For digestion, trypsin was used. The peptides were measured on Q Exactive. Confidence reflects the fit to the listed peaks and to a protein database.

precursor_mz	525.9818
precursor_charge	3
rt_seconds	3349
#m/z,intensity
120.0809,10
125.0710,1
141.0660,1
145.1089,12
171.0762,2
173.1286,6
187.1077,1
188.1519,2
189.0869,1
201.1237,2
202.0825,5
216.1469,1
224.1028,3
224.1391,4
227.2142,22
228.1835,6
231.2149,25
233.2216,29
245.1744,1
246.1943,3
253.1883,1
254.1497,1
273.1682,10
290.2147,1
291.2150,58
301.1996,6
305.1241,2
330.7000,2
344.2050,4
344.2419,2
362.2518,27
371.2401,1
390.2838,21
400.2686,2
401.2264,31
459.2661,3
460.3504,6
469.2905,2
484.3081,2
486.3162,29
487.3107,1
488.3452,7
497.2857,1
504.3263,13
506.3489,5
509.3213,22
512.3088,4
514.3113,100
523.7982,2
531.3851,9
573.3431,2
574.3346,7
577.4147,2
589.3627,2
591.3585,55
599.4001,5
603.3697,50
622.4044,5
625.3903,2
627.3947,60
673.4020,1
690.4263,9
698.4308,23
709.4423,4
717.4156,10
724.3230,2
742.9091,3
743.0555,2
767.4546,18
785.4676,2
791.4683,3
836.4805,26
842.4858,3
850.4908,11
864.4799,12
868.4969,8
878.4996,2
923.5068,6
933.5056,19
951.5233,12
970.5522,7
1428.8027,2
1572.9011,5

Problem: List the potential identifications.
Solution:
1. [iTRAQ4plex]-QAGLIASTVSNVK[iTRAQ4plex]: 99%

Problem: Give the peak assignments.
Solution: 145.1089 = intact tag | 171.0762 = internal ST-H2O | 173.1286 = internal TV-CO | 187.1077 = internal VS | 189.0869 = internal ST | 201.1237 = internal TV | 202.0825 = internal SN | 245.1744 = a1 | 273.1682 = b1 | 291.2150 = y1 | 344.2050 = b2 | 390.2838 = y2 | 401.2264 = b3 | 486.3162 = y3-H2O | 497.2857 = b4-NH3 | 504.3263 = y3 | 514.3113 = b4 | 573.3431 = y4-H2O | 574.3346 = y4-NH3 | 591.3585 = y4 | 599.4001 = a5 | 627.3947 = b5 | 673.4020 = y5-NH3 | 690.4263 = y5 | 698.4308 = b6 | 767.4546 = b7-H2O | 785.4676 = b7 | 791.4683 = y6 | 868.4969 = b8-H2O | 878.4996 = y7

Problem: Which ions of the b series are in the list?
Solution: b1, b2, b3, b4, b5, b6 and b7.

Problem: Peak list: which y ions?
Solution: y1, y2, y3, y4, y5, y6 and y7.

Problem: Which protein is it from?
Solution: Large ribosomal subunit protein uL15 (rplO, Q5F5U6), residues 97 to 109.